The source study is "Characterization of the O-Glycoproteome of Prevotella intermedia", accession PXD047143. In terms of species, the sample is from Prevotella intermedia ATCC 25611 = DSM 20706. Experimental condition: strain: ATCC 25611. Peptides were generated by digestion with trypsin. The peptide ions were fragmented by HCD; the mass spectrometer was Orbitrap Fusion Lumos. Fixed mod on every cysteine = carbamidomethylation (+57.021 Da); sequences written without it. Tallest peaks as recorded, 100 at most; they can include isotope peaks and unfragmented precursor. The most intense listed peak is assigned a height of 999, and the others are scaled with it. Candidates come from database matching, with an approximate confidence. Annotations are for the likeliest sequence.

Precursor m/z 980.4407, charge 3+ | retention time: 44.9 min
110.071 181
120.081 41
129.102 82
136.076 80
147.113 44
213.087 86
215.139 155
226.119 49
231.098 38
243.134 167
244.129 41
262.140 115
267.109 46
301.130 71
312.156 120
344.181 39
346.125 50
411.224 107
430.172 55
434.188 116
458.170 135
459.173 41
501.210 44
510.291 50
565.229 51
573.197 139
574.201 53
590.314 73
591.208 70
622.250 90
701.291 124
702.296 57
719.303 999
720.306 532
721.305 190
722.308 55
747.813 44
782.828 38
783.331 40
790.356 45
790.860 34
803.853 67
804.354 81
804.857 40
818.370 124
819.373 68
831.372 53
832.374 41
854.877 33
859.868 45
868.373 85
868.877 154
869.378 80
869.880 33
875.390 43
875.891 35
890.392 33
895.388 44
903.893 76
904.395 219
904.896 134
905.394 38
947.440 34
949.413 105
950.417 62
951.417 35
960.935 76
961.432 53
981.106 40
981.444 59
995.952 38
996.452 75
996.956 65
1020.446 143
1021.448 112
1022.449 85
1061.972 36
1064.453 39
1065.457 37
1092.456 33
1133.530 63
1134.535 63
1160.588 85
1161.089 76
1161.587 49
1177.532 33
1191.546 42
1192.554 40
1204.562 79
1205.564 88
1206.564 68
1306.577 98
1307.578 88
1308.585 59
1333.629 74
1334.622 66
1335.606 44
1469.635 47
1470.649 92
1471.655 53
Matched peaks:
147.113	y1 +K
262.140	y2 +D
434.188	y4 +GD
565.229	y5 +M
622.250	y6 +G
719.303	y7 +P
818.370	y8 +V
949.413	y9 +M
1020.446	y10 +A
1133.530	y11 +I
1204.562	y12 +A
243.134	b2 +IE
344.181	b3 +T
831.372	b7
1191.546	b10 +FNV
1306.577	b11 +D
1469.635	b12 +Y
803.853	b13²⁺ +H
868.373	b14²⁺ +E
903.893	b15²⁺ +A
995.952	b17²⁺ +IA
129.102	y1-H2O
244.129	y2-H2O
701.291	y7-H2O
859.868	b14-NH3²⁺
895.388	b15-NH3²⁺
215.139	a2
213.087	ET-H2O internal
231.098	ET internal
267.109	HE internal
301.130	YH internal
346.125	TED internal
430.172	YHE internal
458.170	PGMGD internal
501.210	YHEA internal
573.197	PGMGDD internal
110.071	H immonium
120.081	F immonium
136.076	Y immonium
459.173	PGMGD internal 13C
574.201	PGMGDD internal 13C
702.296	y7-H2O 13C
720.306	y7 13C
721.305	y7 13C2
722.308	y7 13C3
804.354	b13²⁺ 13C
804.857	b13²⁺ 13C2
819.373	y8 13C
832.374	b7 13C
868.877	b14²⁺ 13C
869.378	b14²⁺ 13C2
869.880	b14²⁺ 13C3
950.417	y9 13C
951.417	y9 13C2
996.452	b17²⁺ 13C
996.956	b17²⁺ 13C2
1021.448	y10 13C
1022.449	y10 13C2
1134.535	y11 13C
1192.554	b10 13C
1205.564	y12 13C
1206.564	y12 13C2
1307.578	b11 13C
1308.585	b11 13C2
Sequence: IETEDKDFNVDYHEAIAMVPGMGDDK [99%]
Mods: none
Formula: C126H191N31O46S2
Theoretical neutral mass: 2938.3001 Da
Precursor mass error: +0.1 ppm
Share of listed intensity explained: 74%
Bonds covered: 18 of 25
From protein: Protein GrpE (grpE, A0A1P8JL45)
Position in protein: 147-172
Species: Prevotella intermedia